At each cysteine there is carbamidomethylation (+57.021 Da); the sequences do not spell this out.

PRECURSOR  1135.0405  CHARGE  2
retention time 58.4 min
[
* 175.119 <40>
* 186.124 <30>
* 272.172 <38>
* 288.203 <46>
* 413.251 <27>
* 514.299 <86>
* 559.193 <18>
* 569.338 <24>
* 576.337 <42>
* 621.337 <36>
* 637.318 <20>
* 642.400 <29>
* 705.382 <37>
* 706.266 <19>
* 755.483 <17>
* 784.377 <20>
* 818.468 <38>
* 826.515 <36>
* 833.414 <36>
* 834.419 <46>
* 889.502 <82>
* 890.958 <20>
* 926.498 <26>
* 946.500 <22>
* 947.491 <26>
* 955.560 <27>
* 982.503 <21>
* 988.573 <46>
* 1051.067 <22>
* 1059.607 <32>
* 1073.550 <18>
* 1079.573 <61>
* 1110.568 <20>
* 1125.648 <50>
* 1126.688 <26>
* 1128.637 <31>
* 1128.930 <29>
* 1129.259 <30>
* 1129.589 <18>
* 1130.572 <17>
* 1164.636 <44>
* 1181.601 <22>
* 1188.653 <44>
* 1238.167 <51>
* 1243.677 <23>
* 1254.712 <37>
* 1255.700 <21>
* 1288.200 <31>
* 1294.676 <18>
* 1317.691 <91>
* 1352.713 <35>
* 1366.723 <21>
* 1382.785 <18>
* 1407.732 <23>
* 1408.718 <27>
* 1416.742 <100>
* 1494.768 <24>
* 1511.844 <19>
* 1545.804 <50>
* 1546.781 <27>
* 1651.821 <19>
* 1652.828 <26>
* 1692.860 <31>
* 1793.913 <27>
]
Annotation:
  576.34 y5
  705.38 y6 +E
  818.47 y7 +L
  889.50 y8 +A
  988.57 y9 +V
  1059.61 y10 +A
  1188.65 y11 +E
  1317.69 y12 +E
  1416.74 y13 +V
  1545.80 y14 +E
  1692.86 y15 +F
  1793.91 y16 +T
  559.19 b6-H2O
  706.27 b7-H2O
Suggested sequence: SSDGETFEVEEAVALESQTIK (secure)
Mods: none
Elemental formula: C96H153N23O40
Explained intensity: 31%
Backbone bonds with an ion: 12 of 20
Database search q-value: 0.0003
Neutral mass: 2268.066 Da
Order taken from the database: S1-E5, S17-K21

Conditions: Digest: trypsin. The peptides were measured on Q Exactive HF.